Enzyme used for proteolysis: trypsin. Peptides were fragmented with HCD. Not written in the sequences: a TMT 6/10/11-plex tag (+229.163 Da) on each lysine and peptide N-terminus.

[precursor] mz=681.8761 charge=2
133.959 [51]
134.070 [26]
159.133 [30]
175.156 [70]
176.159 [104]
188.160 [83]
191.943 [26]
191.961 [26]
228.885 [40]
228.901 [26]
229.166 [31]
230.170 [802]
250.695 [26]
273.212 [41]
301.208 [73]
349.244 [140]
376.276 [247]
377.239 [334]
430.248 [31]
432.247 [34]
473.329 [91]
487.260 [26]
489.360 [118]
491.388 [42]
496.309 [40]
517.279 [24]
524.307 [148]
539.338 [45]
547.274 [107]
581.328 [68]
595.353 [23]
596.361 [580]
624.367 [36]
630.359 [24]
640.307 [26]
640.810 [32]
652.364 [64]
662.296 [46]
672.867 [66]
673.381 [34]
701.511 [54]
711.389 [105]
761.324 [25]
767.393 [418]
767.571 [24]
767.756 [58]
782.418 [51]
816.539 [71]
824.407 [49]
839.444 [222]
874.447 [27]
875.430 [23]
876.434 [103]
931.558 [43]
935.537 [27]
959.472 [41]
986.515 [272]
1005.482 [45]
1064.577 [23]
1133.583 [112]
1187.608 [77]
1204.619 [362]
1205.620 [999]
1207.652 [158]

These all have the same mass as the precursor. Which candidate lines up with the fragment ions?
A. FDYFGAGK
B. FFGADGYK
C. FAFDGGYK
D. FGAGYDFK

Option B.

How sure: very high
Explained peaks:
- 230.17: cleaved tag
- 596.36: y3
- 767.39: b5
- 377.24: b1
- 986.52: y7
- 376.28: y1
- 839.44: y6
- 524.31: b2
- 349.24: a1
- 711.39: y4
- 581.33: b3
- 672.87: parent-H2O^2
- 652.36: b4
- 782.42: y5
- 824.41: b6
- 539.34: y2
- 496.31: a2
- 624.37: a4